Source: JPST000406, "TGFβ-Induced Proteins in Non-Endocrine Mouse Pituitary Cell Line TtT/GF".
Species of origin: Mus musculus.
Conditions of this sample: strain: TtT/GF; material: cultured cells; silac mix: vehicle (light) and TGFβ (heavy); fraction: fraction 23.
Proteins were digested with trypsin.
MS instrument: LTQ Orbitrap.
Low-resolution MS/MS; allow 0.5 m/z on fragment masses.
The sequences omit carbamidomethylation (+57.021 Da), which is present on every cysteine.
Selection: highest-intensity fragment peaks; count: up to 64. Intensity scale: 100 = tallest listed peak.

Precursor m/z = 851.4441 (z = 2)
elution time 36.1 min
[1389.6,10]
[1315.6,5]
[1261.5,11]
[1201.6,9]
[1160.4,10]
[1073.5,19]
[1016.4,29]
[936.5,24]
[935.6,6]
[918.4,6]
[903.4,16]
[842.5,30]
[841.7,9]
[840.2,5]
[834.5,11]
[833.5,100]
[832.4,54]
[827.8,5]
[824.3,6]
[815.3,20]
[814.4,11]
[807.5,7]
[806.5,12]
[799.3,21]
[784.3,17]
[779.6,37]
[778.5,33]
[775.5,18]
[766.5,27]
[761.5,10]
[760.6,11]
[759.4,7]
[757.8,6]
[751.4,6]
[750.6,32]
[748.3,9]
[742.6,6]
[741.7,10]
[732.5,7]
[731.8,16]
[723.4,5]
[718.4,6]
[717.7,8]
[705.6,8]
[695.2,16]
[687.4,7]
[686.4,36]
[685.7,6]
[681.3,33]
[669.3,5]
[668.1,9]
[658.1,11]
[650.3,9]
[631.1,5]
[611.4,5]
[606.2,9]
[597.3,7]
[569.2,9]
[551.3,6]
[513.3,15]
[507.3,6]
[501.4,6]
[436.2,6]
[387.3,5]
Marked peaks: 387.3 -> y3 | 501.4 -> y4 | 686.4 -> y6 | 687.4 -> y6 iso1 | 695.2 -> y13++ | 731.8 -> b14++ | 748.3 -> b8-H2O | 759.4 -> y14++ | 775.5 -> b15++ | 799.3 -> y7 | 842.5 -> parent-H2O++ | 903.4 -> b9 | 918.4 -> y8-H2O | 936.5 -> y8 | 1016.4 -> b10 | 1073.5 -> y9 or b11 | 1160.4 -> y10 | 1201.6 -> b12 | 1261.5 -> y11 | 1389.6 -> y13
Assignment: AIQGATSHHLGQNFSK[Label:13C(6)]
Confidence in the match: 0.99
Close rivals: none
Modified residues: a heavy SILAC label on K16
Chemical formula: C67[13C]6H114N24O23
Calculated mass: 1700.8690 Da
Bond coverage: 11 of 15
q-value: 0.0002
Source protein: Bifunctional glutamate/proline--tRNA ligase (Eprs1, Q8CGC7)
Position in protein: 1235-1250
Organism: Mus musculus
Residues the ladder does not order: A1-I2, G4-A5, S7-H8, G11-Q12